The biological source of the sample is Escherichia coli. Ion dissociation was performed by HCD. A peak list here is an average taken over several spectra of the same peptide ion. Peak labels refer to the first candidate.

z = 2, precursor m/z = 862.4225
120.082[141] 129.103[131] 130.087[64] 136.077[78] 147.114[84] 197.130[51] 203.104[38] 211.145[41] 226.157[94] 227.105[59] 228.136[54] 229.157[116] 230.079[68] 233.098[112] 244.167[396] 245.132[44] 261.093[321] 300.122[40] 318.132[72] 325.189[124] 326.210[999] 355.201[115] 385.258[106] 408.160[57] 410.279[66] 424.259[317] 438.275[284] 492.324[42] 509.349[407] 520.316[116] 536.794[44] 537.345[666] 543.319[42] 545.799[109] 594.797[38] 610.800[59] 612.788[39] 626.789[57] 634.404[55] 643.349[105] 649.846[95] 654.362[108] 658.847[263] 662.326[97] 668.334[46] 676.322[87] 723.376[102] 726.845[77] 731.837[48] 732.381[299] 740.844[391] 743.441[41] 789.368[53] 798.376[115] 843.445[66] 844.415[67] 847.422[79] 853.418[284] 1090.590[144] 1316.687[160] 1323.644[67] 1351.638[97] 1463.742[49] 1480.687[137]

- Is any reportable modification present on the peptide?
  Yes. Modification list: a potassium ion in place of a proton on E5.

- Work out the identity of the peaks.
  * 120.082 = imm. F
* 129.103 = y(1)-H2O
* 130.087 = y(1)-NH3
* 147.114 = y(1)
* 226.157 = y(2)-H2O
* 233.098 = a(2)
* 244.167 = y(2)
* 261.093 = b(2)
* 355.201 = y(3)-H2O
* 408.160 = b(3)
* 543.319 = y(5)
* 649.846 = y(12)-H2O++
* 658.847 = y(12)++
* 723.376 = y(13)-H2O++
* 732.381 = y(13)++
* 743.441 = y(7)
* 853.418 = parent-H2O++
* 1316.687 = y(12)
* 1323.644 = a(12)
* 1351.638 = b(12)
* 1463.742 = y(13)
* 1480.687 = b(13)

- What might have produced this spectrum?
  MEFPEPVISIAVEPK with a potassium ion in place of a proton (+37.956 Da); the site is not settled, 0.99

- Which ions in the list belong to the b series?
  b2, b3, b12 and b13.

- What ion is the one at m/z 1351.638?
  m/z 1351.638 = b(12); the first 12 residues (MEFPEPVISIAV), charge 1+.

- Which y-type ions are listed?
  y1, y2, y5, y7, y12 and y13.

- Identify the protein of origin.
  Elongation factor G (fusA, P0A6M8), residues 409 to 423.